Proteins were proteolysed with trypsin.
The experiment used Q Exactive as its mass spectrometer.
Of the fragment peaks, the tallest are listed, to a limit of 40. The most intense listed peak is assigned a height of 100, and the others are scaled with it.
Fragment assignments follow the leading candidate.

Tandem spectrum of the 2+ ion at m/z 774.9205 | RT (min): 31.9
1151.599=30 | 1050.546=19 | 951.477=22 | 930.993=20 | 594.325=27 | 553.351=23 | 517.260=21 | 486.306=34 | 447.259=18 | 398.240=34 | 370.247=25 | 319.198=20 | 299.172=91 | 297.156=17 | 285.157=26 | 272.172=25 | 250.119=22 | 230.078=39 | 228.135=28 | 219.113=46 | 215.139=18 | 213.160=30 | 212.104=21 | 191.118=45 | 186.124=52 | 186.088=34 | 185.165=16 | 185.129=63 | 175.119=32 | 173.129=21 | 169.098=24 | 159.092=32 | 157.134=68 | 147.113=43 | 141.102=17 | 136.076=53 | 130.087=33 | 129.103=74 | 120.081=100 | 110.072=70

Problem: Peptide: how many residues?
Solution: 14 residues long.

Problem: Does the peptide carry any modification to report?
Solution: No, none to report.

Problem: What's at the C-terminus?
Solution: K (lysine).

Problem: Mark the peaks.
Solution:
imm F 120.08
y1-18 129.10
y1-17 130.09
y1 147.11
a2 157.13
b2 185.13
internal LN 228.14
b3 299.17
y3 319.20
a4 370.25
b4 398.24
y4 447.26
y9-17^2 517.26
y5 594.33
y8 951.48
y9 1050.55
y10 1151.60

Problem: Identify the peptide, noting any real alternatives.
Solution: ALNVTVEEVFQATK (prob. 99%)

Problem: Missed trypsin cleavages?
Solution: No missed cleavages.

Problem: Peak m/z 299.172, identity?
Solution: m/z 299.172 is assigned as b3, that is, the first 3 residues (ALN), charge 1+.

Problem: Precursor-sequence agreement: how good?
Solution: The m/z should be 774.9170 in theory, so the error is +4.5 ppm.